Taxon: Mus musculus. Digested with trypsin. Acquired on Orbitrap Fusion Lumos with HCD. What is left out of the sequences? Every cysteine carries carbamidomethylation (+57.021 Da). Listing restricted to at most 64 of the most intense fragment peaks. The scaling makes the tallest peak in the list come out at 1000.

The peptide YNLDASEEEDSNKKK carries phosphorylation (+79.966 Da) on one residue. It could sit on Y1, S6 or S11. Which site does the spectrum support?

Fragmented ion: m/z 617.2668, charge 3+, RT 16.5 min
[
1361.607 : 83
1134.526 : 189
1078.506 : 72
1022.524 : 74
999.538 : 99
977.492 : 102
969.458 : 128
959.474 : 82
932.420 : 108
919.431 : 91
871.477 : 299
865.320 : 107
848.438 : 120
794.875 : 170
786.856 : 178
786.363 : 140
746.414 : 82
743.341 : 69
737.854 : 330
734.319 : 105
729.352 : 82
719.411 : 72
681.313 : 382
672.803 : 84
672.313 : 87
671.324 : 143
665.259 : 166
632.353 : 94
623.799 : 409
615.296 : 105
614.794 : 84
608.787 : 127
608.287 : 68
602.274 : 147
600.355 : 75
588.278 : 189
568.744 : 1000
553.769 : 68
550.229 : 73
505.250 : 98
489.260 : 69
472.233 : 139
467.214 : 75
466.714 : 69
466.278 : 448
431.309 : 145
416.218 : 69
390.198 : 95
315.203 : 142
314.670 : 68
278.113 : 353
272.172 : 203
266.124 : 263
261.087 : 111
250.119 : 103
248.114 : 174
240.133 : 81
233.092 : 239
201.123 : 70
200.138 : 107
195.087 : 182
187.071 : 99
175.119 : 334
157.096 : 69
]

Placement on S6 fits b2 at 278.113 and y13^2+ at 786.856; placement on Y1 does not. The fragment evidence, y6 at 719.411, y7 at 848.438 and y8 at 977.492, agrees with S6 but not with S11. It sits on S6: YNLDAS[Phospho]EEEDSNKKK.

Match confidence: almost certain, 99%
Interpreted peaks: {"y11-H3PO4^2+": 623.799, "y12-H3PO4^2+": 681.313, "b2": 278.113, "y13-H3PO4^2+": 737.854, "y10-H3PO4^2+": 588.278, "y13^2+": 786.856, "y14-H3PO4^2+": 794.875, "y7": 848.438, "b2-NH3": 261.087, "a2": 250.119, "y8": 977.492, "y12-H3PO4": 1361.607, "y8-H2O": 959.474, "y6": 719.411, "y7-NH3^2+": 416.218, "y9^2+": 553.769}